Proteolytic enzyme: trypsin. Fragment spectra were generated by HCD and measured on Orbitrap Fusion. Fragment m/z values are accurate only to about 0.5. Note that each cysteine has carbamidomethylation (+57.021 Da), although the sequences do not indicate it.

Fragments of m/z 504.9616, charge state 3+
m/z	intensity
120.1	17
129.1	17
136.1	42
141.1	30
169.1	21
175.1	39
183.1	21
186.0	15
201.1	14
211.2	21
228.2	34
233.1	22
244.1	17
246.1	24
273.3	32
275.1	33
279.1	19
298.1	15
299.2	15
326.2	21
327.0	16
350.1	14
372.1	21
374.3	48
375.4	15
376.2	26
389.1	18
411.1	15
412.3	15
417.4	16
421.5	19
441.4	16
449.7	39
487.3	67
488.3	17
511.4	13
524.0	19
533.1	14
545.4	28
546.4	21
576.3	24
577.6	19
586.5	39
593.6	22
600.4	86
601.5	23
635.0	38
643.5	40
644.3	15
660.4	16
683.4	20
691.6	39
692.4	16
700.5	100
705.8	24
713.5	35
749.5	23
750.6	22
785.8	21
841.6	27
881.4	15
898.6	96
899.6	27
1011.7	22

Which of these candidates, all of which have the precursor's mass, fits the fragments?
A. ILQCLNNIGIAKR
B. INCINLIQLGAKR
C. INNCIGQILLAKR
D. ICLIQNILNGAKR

C (INNCIGQILLAKR). Matching the b and y ions to the spectrum gives 6 for A, 9 for B, 15 for C and 5 for D.

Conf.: high, 99%
Fragment matches: 175.1 is y1; 228.2 is b2; 374.3 is y3; 375.4 is y3 isotope; 421.5 is y7++; 449.7 is y8++; 487.3 is y4; 488.3 is y4 isotope; 586.5 is y10++; 600.4 is y5; 601.5 is y5 isotope; 643.5 is y11++; 700.5 is y12++; 713.5 is y6; 841.6 is y7; 898.6 is y8; 899.6 is y8 isotope; 1011.7 is y9